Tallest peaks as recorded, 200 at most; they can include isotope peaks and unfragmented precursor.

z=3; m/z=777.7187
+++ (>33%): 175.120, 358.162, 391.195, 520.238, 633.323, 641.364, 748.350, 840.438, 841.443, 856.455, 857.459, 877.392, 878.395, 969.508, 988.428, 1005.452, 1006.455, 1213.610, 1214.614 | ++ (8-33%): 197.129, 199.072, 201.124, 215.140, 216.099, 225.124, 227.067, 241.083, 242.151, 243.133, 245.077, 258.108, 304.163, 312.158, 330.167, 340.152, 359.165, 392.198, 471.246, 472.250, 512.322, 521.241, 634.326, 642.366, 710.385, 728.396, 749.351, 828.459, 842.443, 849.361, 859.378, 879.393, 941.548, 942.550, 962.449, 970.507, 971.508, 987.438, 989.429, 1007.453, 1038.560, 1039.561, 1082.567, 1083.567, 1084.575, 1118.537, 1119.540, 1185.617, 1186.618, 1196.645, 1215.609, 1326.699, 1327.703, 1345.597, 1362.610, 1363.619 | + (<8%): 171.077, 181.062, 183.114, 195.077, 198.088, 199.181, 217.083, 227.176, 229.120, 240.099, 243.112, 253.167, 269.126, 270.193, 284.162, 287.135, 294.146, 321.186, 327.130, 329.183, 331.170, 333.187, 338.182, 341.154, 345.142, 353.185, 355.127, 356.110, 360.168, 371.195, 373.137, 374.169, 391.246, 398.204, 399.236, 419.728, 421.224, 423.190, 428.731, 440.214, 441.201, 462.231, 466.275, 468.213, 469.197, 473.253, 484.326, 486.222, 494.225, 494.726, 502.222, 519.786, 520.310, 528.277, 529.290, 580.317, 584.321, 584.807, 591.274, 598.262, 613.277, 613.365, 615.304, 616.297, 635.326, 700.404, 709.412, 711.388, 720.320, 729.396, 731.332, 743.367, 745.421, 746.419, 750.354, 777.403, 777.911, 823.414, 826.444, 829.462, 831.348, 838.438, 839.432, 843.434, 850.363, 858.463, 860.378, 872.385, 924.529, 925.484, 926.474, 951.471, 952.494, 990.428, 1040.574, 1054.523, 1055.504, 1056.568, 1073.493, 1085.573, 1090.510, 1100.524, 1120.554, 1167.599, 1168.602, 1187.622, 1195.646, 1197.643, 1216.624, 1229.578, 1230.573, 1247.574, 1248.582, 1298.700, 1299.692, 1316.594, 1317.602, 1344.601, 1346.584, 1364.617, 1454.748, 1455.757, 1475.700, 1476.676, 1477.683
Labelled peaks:
ion	m/z
y1+	175.120
y2+	304.163
y3+	391.195
y4+	520.238
y5+	633.323
y6+	748.350
y7+	877.392
y8+	1005.452
y9+	1118.537
y10+	1247.574
y11+	1362.610
y12+	1475.700
b2+	270.193
b3+	399.236
b4+	512.322
b5+	641.364
b5++	321.186
b6+	728.396
b7+	856.455
b7++	428.731
b10+	1213.610
b11+	1326.699
b12+	1454.748
y2-NH3+	287.135
y3-NH3+	374.169
y4-H2O+	502.222
y5-NH3+	616.297
y7-H2O+	859.378
y8-H2O+	987.438
y8-NH3+	988.428
y8-H2O++	494.225
y9-H2O+	1100.524
y10-H2O+	1229.578
y11-H2O+	1344.601
b2-NH3+	253.167
b6-H2O+	710.385
b7-H2O+	838.438
b7-NH3+	839.432
b7-H2O++	419.728
a4+	484.326
a5+	613.365
a6+	700.404
a7+	828.459
a10+	1185.617
a11+	1298.700
internal SQ-H2O	198.088
internal ES-H2O	199.072
internal IS[Formyl]-CO	201.124
internal EL-CO	215.140
internal SQ	216.099
internal ES	217.083
internal EL-H2O	225.124
internal S[Formyl]E-H2O	227.067
internal IS[Formyl]	229.120
internal QE-H2O	240.099
internal QI	242.151
internal EL	243.133
internal S[Formyl]E	245.077
internal QE	258.108
internal LES-H2O	312.158
internal ESQ-H2O	327.130
internal SQI	329.183
internal LES	330.167
internal IS[Formyl]E-H2O	340.152
internal ESQ	345.142
internal ELQ-H2O	353.185
internal QED-H2O	355.127
internal IS[Formyl]E	358.162
internal ELQ	371.195
internal QED	373.137
internal IS[Formyl]EL	471.246
internal QIS[Formyl]E	486.222
internal RELE	528.277
internal LES isotope	331.170
internal IS[Formyl]E-H2O isotope	341.154
internal IS[Formyl]E isotope	359.165
internal IS[Formyl]E 2nd isotope	360.168
y3+ isotope	392.198
internal IS[Formyl]EL isotope	472.250
internal IS[Formyl]EL 2nd isotope	473.253
y8-H2O++ isotope	494.726
y4+ isotope	521.241
y5+ isotope	634.326
y5+ 2nd isotope	635.326
b5+ isotope	642.366
b6-H2O+ isotope	711.388
b6+ isotope	729.396
y6+ isotope	749.351
y6+ 2nd isotope	750.354
a7+ isotope	829.462
b7+ isotope	857.459
b7+ 2nd isotope	858.463
y7-H2O+ isotope	860.378
y7+ isotope	878.395
y7+ 2nd isotope	879.393
y8-NH3+ isotope	989.429
y8-NH3+ 2nd isotope	990.428
y8+ isotope	1006.455
y8+ 2nd isotope	1007.453
y9+ isotope	1119.540
a10+ isotope	1186.618
a10+ 2nd isotope	1187.622
b10+ isotope	1214.614
b10+ 2nd isotope	1215.609
y10-H2O+ isotope	1230.573
y10+ isotope	1248.582
b11+ isotope	1327.703
y11+ isotope	1363.619
y11+ 2nd isotope	1364.617
b12+ isotope	1455.757
Possible identities:
1. IRELESQIS[Formyl]ELQEDLESER (0.85)
Modifications: formylation on S9
Elemental formula: C96H159N27O40
Precursor error: +4.5 ppm
Backbone bonds with an ion: 17 of 18
From protein: Myosin-9 (MYH9, P35579)
Residues: 1106-1124
Precursor neutral mass: 2330.134 Da
Residues whose order the peaks leave open: I1-R2

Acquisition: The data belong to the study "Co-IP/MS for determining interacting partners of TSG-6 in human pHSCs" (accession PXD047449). Taxon: Homo sapiens. Experimental condition: material: primary hepatic stellate cells; treatment: vehicle (PBS); time: 2 h; extract: anti-His tag co-immunoprecipitation. The peptides come from proteins digested with trypsin. Spectra from Orbitrap Fusion, fragmentation method HCD.